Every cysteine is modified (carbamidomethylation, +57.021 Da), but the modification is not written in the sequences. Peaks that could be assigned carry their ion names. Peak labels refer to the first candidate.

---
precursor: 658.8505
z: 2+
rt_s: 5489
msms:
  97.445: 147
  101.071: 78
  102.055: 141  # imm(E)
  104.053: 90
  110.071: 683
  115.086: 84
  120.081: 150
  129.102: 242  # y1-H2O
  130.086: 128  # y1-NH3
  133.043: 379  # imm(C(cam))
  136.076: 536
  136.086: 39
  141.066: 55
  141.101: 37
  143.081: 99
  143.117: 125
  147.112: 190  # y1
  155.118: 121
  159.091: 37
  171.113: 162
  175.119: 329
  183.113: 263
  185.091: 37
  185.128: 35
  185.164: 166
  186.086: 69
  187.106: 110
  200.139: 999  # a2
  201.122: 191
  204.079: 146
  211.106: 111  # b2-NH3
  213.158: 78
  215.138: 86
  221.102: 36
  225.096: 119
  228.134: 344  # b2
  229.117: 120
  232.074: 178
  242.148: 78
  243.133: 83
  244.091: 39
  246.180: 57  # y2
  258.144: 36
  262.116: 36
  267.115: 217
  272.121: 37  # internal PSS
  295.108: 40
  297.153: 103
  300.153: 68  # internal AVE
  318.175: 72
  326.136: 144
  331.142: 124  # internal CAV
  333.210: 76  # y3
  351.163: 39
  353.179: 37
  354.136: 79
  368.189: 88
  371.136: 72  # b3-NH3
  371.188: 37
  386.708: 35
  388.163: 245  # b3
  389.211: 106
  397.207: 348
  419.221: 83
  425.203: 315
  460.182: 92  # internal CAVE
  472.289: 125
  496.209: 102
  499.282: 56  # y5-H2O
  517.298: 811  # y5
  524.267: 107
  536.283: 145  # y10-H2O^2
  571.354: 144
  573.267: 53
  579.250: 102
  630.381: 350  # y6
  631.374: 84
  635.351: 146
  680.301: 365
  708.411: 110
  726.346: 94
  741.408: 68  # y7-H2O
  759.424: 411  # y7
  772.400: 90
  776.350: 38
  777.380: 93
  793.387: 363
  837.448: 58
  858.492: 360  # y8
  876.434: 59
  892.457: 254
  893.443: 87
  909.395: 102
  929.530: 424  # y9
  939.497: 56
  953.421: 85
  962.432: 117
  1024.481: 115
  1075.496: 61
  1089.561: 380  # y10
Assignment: NLCAVELPSSVK
Est. probability: 99%
Mods: only the fixed ones
Elemental formula: C56H97N15O19S
Calculated mass: 1315.6806 Da
Bonds covered: 9 of 11
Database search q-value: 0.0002
Protein: Sacsin (Sacs, Q9JLC8)
Position in protein: 2025-2036
Species: Mus musculus
Residues the ladder does not order: N1-L2, P8-S9

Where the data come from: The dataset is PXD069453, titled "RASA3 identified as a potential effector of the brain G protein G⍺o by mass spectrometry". The sample derives from Mus musculus. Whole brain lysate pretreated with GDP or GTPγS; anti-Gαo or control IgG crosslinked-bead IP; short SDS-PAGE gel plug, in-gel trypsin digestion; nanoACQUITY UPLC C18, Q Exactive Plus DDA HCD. Sample details: material: whole brain lysate immunoprecipitate; treatment: control IgG IP; extract: gel plug in-gel tryptic digest. The protein sample was treated with trypsin for digestion. Which instrument and fragmentation? Q Exactive Plus and HCD.